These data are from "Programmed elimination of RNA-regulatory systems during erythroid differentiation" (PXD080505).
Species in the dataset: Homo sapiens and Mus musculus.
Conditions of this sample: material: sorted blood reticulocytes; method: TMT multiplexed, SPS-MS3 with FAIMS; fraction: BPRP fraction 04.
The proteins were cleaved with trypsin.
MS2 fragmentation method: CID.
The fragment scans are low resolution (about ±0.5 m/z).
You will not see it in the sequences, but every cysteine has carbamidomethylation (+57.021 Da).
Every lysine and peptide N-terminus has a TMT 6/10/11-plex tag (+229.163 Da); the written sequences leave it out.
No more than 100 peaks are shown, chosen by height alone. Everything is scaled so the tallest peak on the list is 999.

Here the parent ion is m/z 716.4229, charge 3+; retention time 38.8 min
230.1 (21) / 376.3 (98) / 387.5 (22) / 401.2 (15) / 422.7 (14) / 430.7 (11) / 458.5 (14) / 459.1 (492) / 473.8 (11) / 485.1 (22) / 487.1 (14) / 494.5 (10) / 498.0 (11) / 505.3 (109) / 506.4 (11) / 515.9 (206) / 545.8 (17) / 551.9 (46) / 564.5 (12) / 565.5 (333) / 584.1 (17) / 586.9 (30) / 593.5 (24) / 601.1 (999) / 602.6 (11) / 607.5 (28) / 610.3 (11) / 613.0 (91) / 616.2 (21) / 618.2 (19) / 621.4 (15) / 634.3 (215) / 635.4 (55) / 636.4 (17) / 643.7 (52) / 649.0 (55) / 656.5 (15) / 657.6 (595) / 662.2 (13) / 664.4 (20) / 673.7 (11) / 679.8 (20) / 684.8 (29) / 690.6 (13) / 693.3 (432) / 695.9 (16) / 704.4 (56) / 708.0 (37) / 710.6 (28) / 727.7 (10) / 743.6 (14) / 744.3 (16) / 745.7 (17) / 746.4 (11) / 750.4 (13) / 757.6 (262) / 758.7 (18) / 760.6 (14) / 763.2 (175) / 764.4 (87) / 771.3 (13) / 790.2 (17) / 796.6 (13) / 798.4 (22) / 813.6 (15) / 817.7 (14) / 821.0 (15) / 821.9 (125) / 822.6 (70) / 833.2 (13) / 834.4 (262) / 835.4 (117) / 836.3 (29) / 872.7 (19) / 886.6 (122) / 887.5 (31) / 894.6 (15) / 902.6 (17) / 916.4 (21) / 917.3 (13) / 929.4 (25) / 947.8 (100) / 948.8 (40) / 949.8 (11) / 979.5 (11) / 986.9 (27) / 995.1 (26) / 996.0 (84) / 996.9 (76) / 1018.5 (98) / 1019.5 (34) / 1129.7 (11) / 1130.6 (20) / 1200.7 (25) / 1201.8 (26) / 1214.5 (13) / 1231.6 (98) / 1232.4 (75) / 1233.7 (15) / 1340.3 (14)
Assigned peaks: 376.3 y1, 505.3 y2, 634.3 y3, 763.2 y4, 834.4 y5, 1018.5 y7, 1231.6 y9, 459.1 b4 2+, 515.9 b5 2+, 565.5 b6 2+, 1200.7 b7, 601.1 b7 2+, 657.6 b8 2+, 693.3 b9 2+, 757.6 b10 2+, 821.9 b11 2+, 886.6 b12 2+, 607.5 y9-H2O 2+, 506.4 y2 isotope, 635.4 y3 isotope, 764.4 y4 isotope, 835.4 y5 isotope, 1019.5 y7 isotope, 1232.4 y9 isotope
Best hit: KTLDNVAIAEEEK (confidence 99%)
Chemical formula: C86[13C]12H166N19[15N]3O30 | Monoisotopic mass: 2146.2454 Da | Precursor error: +0.7 ppm | Intensity explained: 74% | Bonds covered: 9 of 12 | Neutral mass: 2146.247 Da | Residues the ladder does not order: K1-D4